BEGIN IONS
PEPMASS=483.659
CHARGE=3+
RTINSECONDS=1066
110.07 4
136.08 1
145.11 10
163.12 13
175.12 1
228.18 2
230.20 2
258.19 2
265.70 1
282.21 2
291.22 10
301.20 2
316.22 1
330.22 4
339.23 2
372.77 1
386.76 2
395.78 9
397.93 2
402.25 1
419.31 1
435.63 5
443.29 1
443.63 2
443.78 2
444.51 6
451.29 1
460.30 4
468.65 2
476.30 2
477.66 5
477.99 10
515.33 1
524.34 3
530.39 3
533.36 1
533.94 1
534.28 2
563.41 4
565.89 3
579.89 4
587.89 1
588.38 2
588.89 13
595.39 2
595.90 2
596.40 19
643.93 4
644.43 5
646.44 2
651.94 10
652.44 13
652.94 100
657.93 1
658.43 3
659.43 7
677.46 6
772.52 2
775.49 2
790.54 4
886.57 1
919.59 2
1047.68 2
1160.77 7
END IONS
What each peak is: [(291.22, "y1 +K[+144.1021]"), (563.41, "y2 +K[+144.1021]"), (282.21, "y2++"), (677.46, "y3 +N"), (339.23, "y3++"), (790.54, "y4 +L"), (395.78, "y4++"), (919.59, "y5 +E"), (460.30, "y5++"), (596.40, "y6++ +K[+144.1021]"), (397.93, "y6+++"), (258.19, "b1 +[+144.1021]-I"), (530.39, "b2 +K[+144.1021]"), (265.70, "b2++"), (659.43, "b3 +E"), (330.22, "b3++"), (772.52, "b4 +L"), (386.76, "b4++"), (886.57, "b5 +N"), (443.78, "b5++"), (579.89, "b6++ +K[+144.1021]"), (451.29, "y5-H2O++"), (587.89, "y6-NH3++"), (230.20, "a1"), (477.66, "prec-H2O+++"), (477.99, "prec-NH3+++"), (515.33, "internal-K[+144.1021]EL"), (145.11, "tag ion")]
Assignment: [+144.1021]-IK[+144.1021]ELNK[+144.1021]K[+144.1021]
Conf.: 0.98
Modifications: an iTRAQ 4-plex tag on the N-terminus, an iTRAQ 4-plex tag on K2, an iTRAQ 4-plex tag on K6 and an iTRAQ 4-plex tag on K7; Explained intensity: 35%; Bond coverage: 6 of 6; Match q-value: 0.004; Taxon: Homo sapiens; Measured neutral mass: 1447.955 Da

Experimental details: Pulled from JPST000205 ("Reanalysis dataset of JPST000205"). Species sampled: Homo sapiens. The sample: strain: HCT116; material: cells; health: colorectal cancer; itraq mix: metastatic clone (116, 117) vs non-metastatic parent clone (114, 115). Enzymatic digestion was performed using trypsin. Instrument of acquisition: LTQ Orbitrap Velos.